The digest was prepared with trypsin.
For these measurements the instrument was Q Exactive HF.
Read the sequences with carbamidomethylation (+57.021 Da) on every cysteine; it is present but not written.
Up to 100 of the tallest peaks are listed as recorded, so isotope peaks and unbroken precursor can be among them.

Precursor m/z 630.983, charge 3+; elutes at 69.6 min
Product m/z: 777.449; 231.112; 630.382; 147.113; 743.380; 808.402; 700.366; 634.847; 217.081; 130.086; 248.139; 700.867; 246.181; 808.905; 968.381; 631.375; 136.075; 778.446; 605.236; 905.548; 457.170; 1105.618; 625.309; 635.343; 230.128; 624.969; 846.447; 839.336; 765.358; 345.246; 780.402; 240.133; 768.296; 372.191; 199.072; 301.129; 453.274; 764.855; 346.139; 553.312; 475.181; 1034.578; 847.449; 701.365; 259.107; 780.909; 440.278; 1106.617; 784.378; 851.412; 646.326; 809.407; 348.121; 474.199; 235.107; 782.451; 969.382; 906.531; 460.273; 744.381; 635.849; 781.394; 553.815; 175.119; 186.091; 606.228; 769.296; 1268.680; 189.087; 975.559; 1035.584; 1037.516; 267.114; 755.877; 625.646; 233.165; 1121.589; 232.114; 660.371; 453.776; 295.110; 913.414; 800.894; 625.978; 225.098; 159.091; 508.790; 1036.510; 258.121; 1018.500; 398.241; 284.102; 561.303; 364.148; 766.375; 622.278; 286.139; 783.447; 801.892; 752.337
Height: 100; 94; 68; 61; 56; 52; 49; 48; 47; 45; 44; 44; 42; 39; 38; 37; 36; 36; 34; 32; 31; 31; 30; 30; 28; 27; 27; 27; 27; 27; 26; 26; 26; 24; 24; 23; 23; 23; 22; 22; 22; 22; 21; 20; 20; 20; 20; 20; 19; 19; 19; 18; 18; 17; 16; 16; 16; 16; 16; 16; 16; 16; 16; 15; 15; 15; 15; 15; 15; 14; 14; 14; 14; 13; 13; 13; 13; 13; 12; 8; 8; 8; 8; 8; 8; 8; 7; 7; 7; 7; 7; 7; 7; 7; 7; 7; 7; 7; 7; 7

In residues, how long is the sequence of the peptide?
Residues: 16.

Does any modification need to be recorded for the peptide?
No reportable modification.

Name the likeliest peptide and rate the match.
QFSEMYAEKFGIDVVK
Probability: 99%
Runners-up: nothing close

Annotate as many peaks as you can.
  130.086 y1-17
  136.075 immonium Y
  147.113 y1
  189.087 int. SE-28
  199.072 int. SE-18
  217.081 int. SE
  235.107 int. FS
  246.181 y2
  248.139 a2
  258.121 b2-18
  259.107 b2-17
  267.114 int. MY-28
  286.139 int. GID
  295.110 int. MY
  345.246 y3
  346.139 b3-17
  348.121 int. SEM
  364.148 int. FSE
  453.274 y8^2
  453.776 y8^2 13C
  460.273 y4
  474.199 b4-18
  475.181 b4-17
  508.790 y9-18^2
  553.312 y10^2
  553.815 y10^2 13C
  605.236 b5-18
  606.228 b5-17
  622.278 b10-18^2
  624.969 precursor-18^3
  625.309 precursor-18^3 13C
  625.646 precursor-18^3 13C2
  625.978 precursor-18^3 13C3
  634.847 y11^2
  635.343 y11^2 13C
  635.849 y11^2 13C2
  700.366 y12^2
  700.867 y12^2 13C
  701.365 y12^2 13C2
  755.877 y13-18^2
  768.296 b6-18
  769.296 b6-18 13C
  777.449 y7
  778.446 y7 13C
  808.402 y14^2
  808.905 y14^2 13C
  809.407 y14^2 13C2
  839.336 b7-18
  905.548 y8
  968.381 b8-18
  969.382 b8-18 13C
  1034.578 y9
  1035.584 y9 13C
  1105.618 y10
  1106.617 y10 13C
  1268.680 y11

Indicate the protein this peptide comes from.
Tr-type G domain-containing protein (A0A7M7G7I0), residues 230 to 245.

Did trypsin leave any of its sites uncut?
1 missed, following K9.

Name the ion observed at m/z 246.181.
The ion y2 gives the peak at m/z 246.181; it corresponds to the last 2 residues (VK), charge 1+.

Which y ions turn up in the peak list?
y1, y2, y3, y4, y7, y8, y9, y10, y11, y12 and y14.